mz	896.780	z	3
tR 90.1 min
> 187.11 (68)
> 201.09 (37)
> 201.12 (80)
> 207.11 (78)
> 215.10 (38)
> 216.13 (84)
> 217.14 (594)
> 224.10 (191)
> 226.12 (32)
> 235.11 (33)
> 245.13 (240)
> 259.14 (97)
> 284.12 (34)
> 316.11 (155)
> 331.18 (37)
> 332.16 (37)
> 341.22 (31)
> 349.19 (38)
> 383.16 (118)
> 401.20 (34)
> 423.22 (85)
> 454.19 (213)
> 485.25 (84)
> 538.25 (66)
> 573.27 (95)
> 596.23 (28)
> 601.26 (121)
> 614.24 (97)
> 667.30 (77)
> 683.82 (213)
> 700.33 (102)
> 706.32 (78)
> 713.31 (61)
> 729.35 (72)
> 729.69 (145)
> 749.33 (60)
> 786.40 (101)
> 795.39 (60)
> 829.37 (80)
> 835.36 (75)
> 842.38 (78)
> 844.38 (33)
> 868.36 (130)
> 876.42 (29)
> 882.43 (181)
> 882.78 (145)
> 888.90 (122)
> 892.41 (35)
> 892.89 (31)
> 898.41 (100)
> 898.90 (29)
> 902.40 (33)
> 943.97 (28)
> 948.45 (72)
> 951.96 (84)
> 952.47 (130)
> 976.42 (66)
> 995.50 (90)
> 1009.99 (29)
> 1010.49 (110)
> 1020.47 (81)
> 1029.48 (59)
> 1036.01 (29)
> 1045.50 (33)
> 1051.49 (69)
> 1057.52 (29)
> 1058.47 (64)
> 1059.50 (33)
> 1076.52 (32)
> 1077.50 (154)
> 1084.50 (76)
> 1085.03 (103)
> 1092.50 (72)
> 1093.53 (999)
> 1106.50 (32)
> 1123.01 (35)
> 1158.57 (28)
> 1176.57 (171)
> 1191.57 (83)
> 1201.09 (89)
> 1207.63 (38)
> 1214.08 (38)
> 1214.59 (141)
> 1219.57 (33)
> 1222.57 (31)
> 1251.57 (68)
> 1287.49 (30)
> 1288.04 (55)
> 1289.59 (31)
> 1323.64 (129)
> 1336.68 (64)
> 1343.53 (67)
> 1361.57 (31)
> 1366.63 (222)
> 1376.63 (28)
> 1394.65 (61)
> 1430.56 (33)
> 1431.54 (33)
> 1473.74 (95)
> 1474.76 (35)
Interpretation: [+43.0058]-MISKPADSQDVHELVLSKEDFEK (95%)
PTMs: carbamylation on the N-terminus
Chemical formula: C116H186N30O41S
Calculated monoisotopic mass: 2687.3112 Da
Share of listed intensity explained: 25%
Bonds covered: 12 of 22
Protein: Structural maintenance of chromosomes flexible hinge domain-containing protein 1 (SMCHD1, A6NHR9)
Residues: 252-274
Order not shown by the fragments: M1-I2, S3-K4, P5-D7, S8-V11, L14-V15, F21-K23
Peak labels:
  284.12 internal PAD
  423.22 y3
  485.25 b4-H2O
  538.25 y4
  614.24 internal PADSQD
  667.30 y5
  795.39 y6
  882.43 y7
  951.96 y16 2+
  995.50 y8
  1036.01 y18-H2O 2+
  1085.03 y19-NH3 2+
  1093.53 y19 2+
  1201.09 y21 2+
  1207.63 y10
  1336.68 y11
  1473.74 y12

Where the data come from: organism=Homo sapiens. Conditions of this sample: strain: LoVo. The sample was digested using trypsin. Ion dissociation was performed by HCD.